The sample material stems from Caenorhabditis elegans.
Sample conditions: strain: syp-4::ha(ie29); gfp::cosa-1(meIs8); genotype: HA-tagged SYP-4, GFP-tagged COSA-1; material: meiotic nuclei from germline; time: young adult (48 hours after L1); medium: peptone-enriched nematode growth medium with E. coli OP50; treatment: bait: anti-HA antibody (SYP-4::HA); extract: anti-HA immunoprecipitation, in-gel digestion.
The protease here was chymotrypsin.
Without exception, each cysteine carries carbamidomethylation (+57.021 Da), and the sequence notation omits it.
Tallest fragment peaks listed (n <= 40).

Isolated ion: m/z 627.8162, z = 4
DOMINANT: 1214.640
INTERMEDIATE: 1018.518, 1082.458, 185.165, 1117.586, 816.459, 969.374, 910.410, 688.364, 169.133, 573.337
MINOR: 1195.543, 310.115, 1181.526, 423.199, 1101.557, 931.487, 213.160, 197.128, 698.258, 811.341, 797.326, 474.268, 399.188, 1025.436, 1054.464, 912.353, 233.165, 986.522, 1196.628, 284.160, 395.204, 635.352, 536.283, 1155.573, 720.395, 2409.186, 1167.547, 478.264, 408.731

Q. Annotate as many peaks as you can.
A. 169.133 -> internal PV-CO; 185.165 -> a2; 197.128 -> internal PV; 213.160 -> b2; 284.160 -> internal PVS; 310.115 -> internal GDH; 399.188 -> internal PVSD; 408.731 -> y7^2; 423.199 -> internal LGDH; 474.268 -> y4; 573.337 -> y5; 635.352 -> b6; 688.364 -> y6; 816.459 -> y7; 910.410 -> b8; 931.487 -> y8; 1018.518 -> y9; 1117.586 -> y10; 1181.526 -> b11; 1196.628 -> y11-H2O; 1214.640 -> y11; 2409.186 -> y22

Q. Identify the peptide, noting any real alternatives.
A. VLGDHLCDVDGIPVSDKDVARDL [99%]

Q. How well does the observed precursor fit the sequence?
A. Theoretical m/z 627.8154; mass error +1.2 ppm.

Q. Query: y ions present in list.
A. y4, y5, y6, y7, y8, y9, y10, y11 and y22.

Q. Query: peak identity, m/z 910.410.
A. mz=910.410; ion=b8; description=the first 8 residues (VLGDHLCD), charge 1+

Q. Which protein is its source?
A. PDZ domain-containing protein (smz-2, O02063), residues 150 to 172 (shared; other genes: 1).